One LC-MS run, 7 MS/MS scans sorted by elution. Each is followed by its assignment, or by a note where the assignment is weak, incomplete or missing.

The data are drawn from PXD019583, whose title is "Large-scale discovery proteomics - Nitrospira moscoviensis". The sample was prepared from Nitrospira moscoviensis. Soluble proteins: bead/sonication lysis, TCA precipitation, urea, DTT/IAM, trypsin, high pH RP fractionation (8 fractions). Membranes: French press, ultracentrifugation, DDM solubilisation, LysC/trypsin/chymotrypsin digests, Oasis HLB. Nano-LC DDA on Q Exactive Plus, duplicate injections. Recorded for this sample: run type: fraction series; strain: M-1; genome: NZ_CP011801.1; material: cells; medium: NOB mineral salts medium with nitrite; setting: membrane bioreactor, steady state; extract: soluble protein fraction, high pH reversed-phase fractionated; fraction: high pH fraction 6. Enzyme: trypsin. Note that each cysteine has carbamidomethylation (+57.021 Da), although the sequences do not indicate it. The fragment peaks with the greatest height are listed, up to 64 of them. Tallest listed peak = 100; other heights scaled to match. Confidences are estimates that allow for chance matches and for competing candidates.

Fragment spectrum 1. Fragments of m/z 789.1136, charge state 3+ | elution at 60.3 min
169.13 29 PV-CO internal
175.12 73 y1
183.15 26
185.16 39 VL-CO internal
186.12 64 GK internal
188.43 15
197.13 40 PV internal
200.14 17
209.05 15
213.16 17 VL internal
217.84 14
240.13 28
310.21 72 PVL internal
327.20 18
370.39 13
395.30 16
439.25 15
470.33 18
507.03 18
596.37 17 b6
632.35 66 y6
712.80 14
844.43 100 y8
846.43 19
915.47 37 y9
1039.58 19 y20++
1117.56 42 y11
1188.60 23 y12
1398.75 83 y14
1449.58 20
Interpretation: TGKPVLIEKPLATTAPDALAMAR selected as M+1
How sure: 0.90
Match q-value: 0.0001 | Organism: Nitrospira moscoviensis

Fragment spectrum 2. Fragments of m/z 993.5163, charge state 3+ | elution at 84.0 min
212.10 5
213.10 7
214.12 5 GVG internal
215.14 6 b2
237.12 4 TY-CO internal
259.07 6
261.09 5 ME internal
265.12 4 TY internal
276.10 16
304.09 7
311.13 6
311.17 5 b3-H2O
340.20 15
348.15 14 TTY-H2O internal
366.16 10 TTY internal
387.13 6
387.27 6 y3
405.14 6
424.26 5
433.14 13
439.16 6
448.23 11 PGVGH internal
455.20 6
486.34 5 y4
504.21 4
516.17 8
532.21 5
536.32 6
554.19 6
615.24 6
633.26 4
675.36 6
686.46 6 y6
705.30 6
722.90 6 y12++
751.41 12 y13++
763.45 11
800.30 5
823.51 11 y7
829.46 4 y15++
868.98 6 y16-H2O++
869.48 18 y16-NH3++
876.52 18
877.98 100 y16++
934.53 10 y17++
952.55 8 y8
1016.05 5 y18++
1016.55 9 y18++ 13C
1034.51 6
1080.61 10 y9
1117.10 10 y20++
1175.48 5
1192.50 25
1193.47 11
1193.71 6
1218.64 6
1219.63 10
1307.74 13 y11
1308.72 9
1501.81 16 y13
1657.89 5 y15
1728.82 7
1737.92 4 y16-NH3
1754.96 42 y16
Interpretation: LTNGMEVTTYIPGVGHNLQEHSIVLVR selected as M+1
How sure: 0.60
Other candidates: LTN(deam)GMEVTTYIPGVGHNLQEHSIVLVR (prob. 0.40)
Deamidation and a 13C precursor both add about 1 Da.
Organism: Nitrospira moscoviensis

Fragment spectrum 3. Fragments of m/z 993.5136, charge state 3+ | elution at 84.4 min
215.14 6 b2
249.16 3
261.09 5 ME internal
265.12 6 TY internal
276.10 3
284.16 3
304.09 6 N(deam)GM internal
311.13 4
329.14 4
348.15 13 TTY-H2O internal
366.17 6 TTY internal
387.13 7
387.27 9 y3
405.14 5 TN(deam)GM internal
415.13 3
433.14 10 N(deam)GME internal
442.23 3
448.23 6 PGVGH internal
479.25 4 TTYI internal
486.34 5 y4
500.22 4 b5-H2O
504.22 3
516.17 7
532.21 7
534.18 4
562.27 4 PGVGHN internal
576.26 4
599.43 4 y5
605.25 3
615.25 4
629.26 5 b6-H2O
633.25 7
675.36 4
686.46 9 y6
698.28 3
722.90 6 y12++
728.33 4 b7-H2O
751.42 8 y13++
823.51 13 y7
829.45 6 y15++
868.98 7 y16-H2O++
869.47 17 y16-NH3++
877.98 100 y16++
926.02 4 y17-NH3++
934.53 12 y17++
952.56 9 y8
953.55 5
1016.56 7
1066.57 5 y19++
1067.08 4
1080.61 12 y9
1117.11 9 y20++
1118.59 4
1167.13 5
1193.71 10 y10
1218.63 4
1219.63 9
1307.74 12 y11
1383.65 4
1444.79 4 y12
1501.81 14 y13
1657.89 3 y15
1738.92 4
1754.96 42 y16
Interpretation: LTN(deam)GMEVTTYIPGVGHNLQEHSIVLVR
How sure: 0.80

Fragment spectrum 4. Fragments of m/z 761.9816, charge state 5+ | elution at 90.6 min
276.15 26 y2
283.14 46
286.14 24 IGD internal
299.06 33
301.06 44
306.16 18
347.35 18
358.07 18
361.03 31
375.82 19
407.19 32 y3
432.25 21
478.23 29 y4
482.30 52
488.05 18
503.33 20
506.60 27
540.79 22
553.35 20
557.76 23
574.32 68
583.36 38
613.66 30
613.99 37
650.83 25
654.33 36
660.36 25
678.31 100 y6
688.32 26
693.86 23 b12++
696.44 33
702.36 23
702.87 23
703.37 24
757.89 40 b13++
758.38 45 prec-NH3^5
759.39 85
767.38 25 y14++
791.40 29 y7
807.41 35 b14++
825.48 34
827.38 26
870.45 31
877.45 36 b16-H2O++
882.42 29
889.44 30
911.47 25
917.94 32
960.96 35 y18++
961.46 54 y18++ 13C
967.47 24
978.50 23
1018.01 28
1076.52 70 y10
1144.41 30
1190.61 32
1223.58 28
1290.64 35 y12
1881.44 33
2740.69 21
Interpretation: LSKPCQNKTEISQVGTISANN(deam)DKTIGDLIAEAMEK selected as M+1
How sure: 0.55
Other candidates: LSKPCQNKTEISQVGTISAN(deam)NDKTIGDLIAEAMEK selected as M+1 (prob. 0.30)
Organism: Nitrospira moscoviensis

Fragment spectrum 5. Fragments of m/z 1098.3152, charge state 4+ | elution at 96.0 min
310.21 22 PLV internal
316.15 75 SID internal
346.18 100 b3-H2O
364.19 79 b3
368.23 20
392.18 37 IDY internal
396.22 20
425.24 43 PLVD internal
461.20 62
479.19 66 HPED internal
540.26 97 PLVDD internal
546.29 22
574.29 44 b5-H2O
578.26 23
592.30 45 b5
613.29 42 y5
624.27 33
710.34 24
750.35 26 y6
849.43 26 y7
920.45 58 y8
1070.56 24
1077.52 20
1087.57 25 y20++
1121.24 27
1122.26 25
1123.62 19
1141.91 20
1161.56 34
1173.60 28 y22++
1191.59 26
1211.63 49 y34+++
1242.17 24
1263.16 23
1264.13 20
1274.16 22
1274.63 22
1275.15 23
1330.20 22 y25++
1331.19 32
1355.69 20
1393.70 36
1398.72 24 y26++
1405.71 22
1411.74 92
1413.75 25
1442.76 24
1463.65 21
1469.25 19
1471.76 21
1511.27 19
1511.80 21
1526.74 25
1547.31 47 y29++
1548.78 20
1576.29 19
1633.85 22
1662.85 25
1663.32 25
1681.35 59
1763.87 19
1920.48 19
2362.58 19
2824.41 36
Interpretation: LYSIDYPLVDDPSIHLTVATTRPETLLGDTAVAVHPEDPR selected as M+3
How sure: 0.90
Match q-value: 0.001 | Organism: Nitrospira moscoviensis

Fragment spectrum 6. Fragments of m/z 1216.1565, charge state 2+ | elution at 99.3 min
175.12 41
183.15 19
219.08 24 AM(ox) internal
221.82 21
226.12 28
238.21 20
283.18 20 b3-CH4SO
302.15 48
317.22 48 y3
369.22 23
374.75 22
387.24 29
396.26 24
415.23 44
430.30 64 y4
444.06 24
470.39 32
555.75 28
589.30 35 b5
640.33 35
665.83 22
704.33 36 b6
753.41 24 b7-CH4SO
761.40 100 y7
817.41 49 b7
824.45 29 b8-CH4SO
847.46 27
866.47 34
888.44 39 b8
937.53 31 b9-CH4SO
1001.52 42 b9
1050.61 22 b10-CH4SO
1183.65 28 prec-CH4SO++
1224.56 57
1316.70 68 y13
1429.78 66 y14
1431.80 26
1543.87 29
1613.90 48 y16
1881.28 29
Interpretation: KAM(ox)LEDIAILTGGQVISEDLGIK selected as M+1
How sure: 0.90
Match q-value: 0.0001 | Organism: Nitrospira moscoviensis

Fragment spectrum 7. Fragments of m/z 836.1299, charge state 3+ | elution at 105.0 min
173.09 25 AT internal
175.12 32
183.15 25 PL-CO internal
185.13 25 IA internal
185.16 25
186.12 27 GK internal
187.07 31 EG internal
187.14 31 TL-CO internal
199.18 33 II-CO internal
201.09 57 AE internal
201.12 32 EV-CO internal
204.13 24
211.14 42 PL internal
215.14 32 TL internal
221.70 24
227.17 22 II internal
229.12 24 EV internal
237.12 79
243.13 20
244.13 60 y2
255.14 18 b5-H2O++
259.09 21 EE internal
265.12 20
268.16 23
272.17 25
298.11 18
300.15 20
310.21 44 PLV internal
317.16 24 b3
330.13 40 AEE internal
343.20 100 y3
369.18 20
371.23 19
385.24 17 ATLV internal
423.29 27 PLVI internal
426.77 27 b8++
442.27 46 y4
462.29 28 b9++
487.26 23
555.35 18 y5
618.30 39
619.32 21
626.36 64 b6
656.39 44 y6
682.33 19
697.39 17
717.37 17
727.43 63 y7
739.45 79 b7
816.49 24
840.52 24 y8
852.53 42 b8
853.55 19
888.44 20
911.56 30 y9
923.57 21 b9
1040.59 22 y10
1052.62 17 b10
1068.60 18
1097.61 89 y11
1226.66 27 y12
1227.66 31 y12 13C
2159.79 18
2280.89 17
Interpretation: MGKPLVIIAEEVEGEALATLVVN(-nh3)K
How sure: 0.75